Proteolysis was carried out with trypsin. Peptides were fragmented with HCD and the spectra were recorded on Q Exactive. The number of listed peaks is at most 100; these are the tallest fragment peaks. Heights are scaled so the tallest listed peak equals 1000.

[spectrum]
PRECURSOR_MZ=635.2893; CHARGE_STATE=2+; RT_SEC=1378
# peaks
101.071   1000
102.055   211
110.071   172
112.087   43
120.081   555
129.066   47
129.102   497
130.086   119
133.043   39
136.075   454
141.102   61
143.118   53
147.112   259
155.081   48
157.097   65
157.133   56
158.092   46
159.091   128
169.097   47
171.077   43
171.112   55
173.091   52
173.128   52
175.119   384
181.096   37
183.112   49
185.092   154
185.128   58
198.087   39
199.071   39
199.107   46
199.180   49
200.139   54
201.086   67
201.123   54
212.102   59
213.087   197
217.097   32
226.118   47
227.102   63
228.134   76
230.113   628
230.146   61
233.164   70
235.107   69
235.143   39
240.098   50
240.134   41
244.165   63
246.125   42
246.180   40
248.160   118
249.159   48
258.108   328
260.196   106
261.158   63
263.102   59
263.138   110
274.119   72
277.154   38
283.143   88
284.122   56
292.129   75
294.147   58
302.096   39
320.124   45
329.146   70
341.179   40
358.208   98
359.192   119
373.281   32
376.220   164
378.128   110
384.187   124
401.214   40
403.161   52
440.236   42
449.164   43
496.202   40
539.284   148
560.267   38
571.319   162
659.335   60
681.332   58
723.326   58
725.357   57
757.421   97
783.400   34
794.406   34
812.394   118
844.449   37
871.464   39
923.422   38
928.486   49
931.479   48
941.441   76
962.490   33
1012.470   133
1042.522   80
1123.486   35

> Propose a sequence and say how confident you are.
(+57.02)-AEAESWYQTK (85%)

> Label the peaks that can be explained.
* 101.07 = a1
* 102.06 = imm E
* 129.07 = b1
* 129.10 = y1-H2O
* 130.09 = y1-NH3
* 136.08 = imm Y
* 147.11 = y1
* 159.09 = imm W
* 173.09 = internal EA-CO
* 201.09 = internal EA
* 230.11 = a2
* 230.15 = y2-H2O
* 240.10 = b2-H2O
* 246.13 = internal SW-CO
* 248.16 = y2
* 258.11 = b2
* 274.12 = internal SW
* 292.13 = internal YQ
* 329.15 = b3
* 358.21 = y3-H2O
* 359.19 = y3-NH3
* 376.22 = y3
* 403.16 = internal ESW
* 539.28 = y4
* 725.36 = y5
* 812.39 = y6
* 923.42 = y7-H2O
* 941.44 = y7
* 1012.47 = y8
* 1123.49 = b9

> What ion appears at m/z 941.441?
Peak m/z 941.441 -> y7: the last 7 residues (ESWYQTK), charge 1+.

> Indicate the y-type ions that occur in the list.
y1, y2, y3, y4, y5, y6, y7 and y8.